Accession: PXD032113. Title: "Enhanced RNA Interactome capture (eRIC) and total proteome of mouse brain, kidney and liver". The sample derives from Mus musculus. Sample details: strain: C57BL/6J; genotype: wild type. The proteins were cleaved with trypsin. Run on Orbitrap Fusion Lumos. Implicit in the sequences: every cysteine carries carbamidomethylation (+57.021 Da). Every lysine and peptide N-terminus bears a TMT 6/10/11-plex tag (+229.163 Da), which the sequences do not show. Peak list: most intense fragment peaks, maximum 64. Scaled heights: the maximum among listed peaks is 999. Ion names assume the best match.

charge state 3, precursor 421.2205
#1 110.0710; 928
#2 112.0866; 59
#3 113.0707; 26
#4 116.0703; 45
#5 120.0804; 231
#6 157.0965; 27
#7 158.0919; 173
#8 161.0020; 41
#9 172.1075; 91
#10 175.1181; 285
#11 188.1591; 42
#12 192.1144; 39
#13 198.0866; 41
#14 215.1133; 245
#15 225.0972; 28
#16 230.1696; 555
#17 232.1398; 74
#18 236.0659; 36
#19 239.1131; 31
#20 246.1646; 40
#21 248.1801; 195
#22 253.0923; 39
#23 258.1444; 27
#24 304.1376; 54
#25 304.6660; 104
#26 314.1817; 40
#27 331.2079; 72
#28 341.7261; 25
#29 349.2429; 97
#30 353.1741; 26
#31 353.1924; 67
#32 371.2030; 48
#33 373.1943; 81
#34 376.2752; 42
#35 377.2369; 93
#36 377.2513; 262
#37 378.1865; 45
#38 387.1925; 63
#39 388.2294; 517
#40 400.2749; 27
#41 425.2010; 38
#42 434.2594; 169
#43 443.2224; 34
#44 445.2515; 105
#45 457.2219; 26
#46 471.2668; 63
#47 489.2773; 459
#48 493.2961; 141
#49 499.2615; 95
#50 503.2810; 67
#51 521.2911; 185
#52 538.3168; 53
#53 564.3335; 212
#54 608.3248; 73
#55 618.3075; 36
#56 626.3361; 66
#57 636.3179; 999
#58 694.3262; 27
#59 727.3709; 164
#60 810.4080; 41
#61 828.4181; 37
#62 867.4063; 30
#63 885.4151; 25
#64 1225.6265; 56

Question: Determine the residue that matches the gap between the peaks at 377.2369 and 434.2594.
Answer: The match is glycine (G): gap 57.0225, residue mass 57.0215.

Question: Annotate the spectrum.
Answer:
| m/z | ion |
|---|---|
| 175.1181 | y1 +R |
| 232.1398 | y2 +G |
| 331.2079 | y3 +V |
| 388.2294 | y4 +G |
| 489.2773 | y5 +T |
| 626.3361 | y6 +H |
| 885.4151 | y9 +GSD |
| 377.2369 | b1 +F |
| 434.2594 | b2 +G |
| 521.2911 | b3 +S |
| 636.3179 | b4 +D |
| 387.1925 | b5++ +H |
| 158.0919 | y1-NH3 |
| 215.1133 | y2-NH3 |
| 314.1817 | y3-NH3 |
| 371.2030 | y4-NH3 |
| 471.2668 | y5-H2O |
| 608.3248 | y6-H2O |
| 304.6660 | y6-H2O++ |
| 867.4063 | y9-H2O |
| 503.2810 | b3-H2O |
| 618.3075 | b4-H2O |
| 378.1865 | b5-H2O++ |
| 457.2219 | b7-H2O++ |
| 349.2429 | a1 |
| 493.2961 | a3 |
| 157.0965 | internal GV |
| 225.0972 | internal DH-CO |
| 239.1131 | internal HT |
| 253.0923 | internal DH |
| 258.1444 | internal TGV |
| 110.0710 | H immonium |
| 112.0866 | R-NH3 immonium |
| 120.0804 | F immonium |
| 230.1696 | intact tag |

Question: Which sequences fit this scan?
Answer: {"FGSDHTGVGR": 0.99}

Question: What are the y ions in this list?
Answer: y1, y2, y3, y4, y5, y6 and y9.